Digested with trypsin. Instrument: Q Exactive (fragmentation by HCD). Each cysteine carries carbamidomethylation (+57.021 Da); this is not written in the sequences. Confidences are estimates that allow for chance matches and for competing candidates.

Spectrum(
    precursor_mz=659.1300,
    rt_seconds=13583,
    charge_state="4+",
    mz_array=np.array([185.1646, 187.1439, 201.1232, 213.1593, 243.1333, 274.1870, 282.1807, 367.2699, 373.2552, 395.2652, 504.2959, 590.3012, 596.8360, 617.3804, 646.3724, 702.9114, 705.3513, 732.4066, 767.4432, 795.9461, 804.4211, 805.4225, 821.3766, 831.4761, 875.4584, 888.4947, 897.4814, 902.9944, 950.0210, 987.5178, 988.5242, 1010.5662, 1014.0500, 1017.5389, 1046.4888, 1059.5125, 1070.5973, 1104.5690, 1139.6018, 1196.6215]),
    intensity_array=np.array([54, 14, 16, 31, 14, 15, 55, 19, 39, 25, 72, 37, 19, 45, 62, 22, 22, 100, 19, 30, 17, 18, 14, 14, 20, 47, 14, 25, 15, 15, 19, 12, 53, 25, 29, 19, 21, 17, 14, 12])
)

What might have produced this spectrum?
{"IVPALIGASSLRPEVIEGVDLMVVR": 0.99}

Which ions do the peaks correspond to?
185.1646 = a2+, 201.1232 = int(SL), 213.1593 = b2+, 243.1333 = int(IE), 274.1870 = y2+, 282.1807 = int(PAL), 373.2552 = y3+, 395.2652 = int(PALI), 504.2959 = y4+, 617.3804 = y5+, 702.9114 = b14++, 732.4066 = y6+, 831.4761 = y7+, 888.4947 = y8+, 950.0210 = y17++, 1014.0500 = y19++, 1017.5389 = y9+, 1070.5973 = y20++

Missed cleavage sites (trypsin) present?
Count: 0.

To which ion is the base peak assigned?
Peak m/z 732.4066 -> y6+: the last 6 residues (DLMVVR), charge 1+.

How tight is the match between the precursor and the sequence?
-2.9 ppm, based on a calculated m/z of 659.1319.

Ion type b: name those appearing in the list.
b2 and b14.